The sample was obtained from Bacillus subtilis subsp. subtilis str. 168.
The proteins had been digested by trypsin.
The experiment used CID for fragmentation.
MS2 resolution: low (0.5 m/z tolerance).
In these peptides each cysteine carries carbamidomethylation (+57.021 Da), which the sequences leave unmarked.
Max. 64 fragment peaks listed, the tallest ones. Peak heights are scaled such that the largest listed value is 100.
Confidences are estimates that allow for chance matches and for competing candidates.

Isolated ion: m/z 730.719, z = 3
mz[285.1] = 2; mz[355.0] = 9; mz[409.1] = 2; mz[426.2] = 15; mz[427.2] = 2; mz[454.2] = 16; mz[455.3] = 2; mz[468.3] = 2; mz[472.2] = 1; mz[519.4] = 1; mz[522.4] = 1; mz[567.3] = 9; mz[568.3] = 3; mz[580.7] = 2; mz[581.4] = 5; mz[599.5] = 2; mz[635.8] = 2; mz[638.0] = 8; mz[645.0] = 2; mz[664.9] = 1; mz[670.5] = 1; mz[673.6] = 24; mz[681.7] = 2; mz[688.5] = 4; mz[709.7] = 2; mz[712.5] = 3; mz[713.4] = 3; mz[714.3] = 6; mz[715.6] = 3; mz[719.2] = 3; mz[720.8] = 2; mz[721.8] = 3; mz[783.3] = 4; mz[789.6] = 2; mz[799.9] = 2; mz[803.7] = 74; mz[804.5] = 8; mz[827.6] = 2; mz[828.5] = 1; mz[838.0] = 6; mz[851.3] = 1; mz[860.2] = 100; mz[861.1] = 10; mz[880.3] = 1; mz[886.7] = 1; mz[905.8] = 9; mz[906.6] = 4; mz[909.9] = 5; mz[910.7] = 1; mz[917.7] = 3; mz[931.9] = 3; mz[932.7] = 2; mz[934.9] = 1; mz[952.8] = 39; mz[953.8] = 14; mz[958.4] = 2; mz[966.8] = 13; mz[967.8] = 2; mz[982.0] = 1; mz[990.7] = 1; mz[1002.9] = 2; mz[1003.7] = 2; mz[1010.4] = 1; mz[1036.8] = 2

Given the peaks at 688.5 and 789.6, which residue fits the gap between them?
Spacing 101.1 -> threonine (T), residue mass 101.0.

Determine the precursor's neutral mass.
M = (m/z − 1.00728) × 3 = 2189.135 Da.

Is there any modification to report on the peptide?
Modifications to report: none.

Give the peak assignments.
688.5: y(7), 789.6: y(8) +T, 917.7: y(9) +Q, 638.0: y(12)^2 +DEI, 673.6: y(13)^2 +A, 803.7: y(15)^2 +FI, 860.2: y(16)^2 +L, 966.8: y(18)^2 +NV, 355.0: b(3)-18, 454.2: b(4)-18, 567.3: b(5)-18, 714.3: b(6)-18, 827.6: b(7)-18, 455.3: b(4)-18 M+1, 828.5: b(7)-18 M+1

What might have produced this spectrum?
EENVLFIADEIQTGLGRTGK
Confidence: firm, 99%
Other candidates: none found

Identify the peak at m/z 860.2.
The identity of the m/z 860.2 peak is y(16)^2: the last 16 residues (LFIADEIQTGLGRTGK), charge 2+.